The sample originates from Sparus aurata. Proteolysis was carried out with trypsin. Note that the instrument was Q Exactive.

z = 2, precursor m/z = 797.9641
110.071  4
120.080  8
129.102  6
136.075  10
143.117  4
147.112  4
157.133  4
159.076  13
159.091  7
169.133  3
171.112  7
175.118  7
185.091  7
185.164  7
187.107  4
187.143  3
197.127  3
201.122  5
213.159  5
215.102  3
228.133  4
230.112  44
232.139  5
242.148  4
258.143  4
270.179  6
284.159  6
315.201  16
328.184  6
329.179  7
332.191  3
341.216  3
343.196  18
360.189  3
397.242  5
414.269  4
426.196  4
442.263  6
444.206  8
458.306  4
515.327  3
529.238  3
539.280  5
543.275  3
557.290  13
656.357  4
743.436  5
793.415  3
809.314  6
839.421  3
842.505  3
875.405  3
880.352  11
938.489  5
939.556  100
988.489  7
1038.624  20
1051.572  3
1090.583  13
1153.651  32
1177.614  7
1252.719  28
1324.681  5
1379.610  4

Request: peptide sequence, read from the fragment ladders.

Since the precursor at m/z 797.9641 has charge 2+, its neutral mass is 1593.914 Da.

y ladder, starting at 19.018 for water plus a proton, read from the C-terminus:
y1 175.118: +156.100 = R
y2 232.139: +57.021 = G
y4 458.306: +226.167 = maybe L/I + L/I
y(n) 743.436: +285.130 = a gap (could be E + R, or V + W, in either order)
y(n) 842.505: +99.069 = V
y(n) 939.556: +97.051 = P
y(n) 1038.624: +99.068 = V
y(n) 1153.651: +115.027 = D
y(n) 1252.719: +99.068 = V
MH+ - last y ion: 342.20 = a gap, not read here

The b ions, taken from the N-terminus, build up from a proton (1.007):
b2 159.076: +158.069 = a gap (could be A + S, or G + T, in either order)
b3 230.112: +71.036 = A
b4 343.196: +113.084 = L/I
b5 442.263: +99.067 = V
b6 557.290: +115.027 = D
b7 656.357: +99.067 = V

Putting the steps together: <gap 158.069>ALVDVPV<gap 285.130><gap 226.167>GR. This is not a full sequence. L stands for leucine or isoleucine, which have the same mass.

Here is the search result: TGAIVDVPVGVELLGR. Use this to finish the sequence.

158.069 Da is TG, whose residues add up to 158.069.
285.130 Da is GVE, whose residues add up to 285.132.
226.167 Da is LL, whose residues add up to 226.168.
Whole peptide: calculated 1593.909 Da, measured 1593.914.

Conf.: high
Peak assignments: 175.118 (y1); 232.139 (y2); 458.306 (y4); 743.436 (y7); 842.505 (y8); 939.556 (y9); 1038.624 (y10); 1153.651 (y11); 1252.719 (y12); 159.076 (b2); 230.112 (b3); 343.196 (b4); 442.263 (b5); 557.290 (b6); 656.357 (b7); 539.280 (b6-H2O); 315.201 (a4); 414.269 (a5); 143.117 (int. LG-CO); 169.133 (int. VP-CO); 171.112 (int. LG); 185.164 (int. IV-CO); 187.107 (int. VD-CO); 197.127 (int. VP); 213.159 (int. IV); 215.102 (int. VD); 242.148 (int. GAI); 328.184 (int. IVD); 341.216 (int. GAIV)